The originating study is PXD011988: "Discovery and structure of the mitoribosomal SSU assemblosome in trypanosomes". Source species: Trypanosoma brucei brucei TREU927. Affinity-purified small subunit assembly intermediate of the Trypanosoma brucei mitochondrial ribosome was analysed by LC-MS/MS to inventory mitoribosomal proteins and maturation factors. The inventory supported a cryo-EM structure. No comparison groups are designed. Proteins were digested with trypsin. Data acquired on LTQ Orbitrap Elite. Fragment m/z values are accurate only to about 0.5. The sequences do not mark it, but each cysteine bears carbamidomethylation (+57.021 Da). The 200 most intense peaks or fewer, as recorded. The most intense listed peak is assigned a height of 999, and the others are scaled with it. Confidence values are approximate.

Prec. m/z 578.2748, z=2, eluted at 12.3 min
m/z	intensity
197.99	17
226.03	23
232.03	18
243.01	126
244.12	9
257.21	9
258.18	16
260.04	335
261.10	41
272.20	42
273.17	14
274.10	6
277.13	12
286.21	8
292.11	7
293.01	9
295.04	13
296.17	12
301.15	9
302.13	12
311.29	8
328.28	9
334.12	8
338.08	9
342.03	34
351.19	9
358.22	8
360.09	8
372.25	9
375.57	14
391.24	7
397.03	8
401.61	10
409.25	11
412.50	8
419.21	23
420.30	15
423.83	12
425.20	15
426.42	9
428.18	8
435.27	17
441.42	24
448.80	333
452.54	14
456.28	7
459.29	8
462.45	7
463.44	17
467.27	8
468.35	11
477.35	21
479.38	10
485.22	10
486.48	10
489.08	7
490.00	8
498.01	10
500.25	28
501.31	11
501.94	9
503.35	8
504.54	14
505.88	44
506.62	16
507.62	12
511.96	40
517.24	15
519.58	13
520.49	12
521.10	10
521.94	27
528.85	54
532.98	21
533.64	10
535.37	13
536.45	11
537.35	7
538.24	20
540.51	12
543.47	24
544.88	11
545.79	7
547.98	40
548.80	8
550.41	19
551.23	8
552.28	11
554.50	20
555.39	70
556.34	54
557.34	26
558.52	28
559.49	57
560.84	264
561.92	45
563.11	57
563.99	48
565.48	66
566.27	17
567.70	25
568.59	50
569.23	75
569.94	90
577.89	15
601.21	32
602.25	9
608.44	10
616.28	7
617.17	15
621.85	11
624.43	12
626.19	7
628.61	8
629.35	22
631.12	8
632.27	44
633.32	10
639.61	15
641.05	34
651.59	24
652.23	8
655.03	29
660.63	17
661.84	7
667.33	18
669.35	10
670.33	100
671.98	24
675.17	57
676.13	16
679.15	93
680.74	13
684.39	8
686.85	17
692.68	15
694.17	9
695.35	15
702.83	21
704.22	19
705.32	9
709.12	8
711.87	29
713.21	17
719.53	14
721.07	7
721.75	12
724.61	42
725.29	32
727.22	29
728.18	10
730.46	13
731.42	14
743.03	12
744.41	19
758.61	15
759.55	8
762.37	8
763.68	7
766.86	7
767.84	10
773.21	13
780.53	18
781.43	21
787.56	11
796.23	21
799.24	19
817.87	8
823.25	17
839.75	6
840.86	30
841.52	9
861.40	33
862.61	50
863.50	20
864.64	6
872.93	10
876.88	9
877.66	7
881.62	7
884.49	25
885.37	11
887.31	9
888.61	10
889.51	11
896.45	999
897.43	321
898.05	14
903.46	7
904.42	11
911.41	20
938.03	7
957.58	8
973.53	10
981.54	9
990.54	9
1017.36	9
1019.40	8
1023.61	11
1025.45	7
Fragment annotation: 272.20 -> y2 +PR, 555.39 -> y5 +SPV, 670.33 -> y6 +D, 896.45 -> y8 +PE, 448.80 -> y8++, 260.04 -> b2 +VC, 601.21 -> b5 +PED, 884.49 -> b8 +SPV, 781.43 -> y7-H2O, 243.01 -> b2-NH3, 602.25 -> b5 13C, 885.37 -> b8 13C, 897.43 -> y8 13C
Proposed peptides: {"VCPEDSPVPR": 0.99}
Molecular formula: C48H78N14O17S | Calculated monoisotopic mass: 1154.5390 Da | Error: -3.4 ppm | Share of listed intensity explained: 41% | Cleavages seen: 4 of 9 | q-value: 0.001 | Protein match: Kinesin-like protein, putative (Tb11.01.2530, Q383K3) | Residues: 25-34 | Order not fixed by the main ion series: V1-C2, P3-E4, S6-V8, P9-R10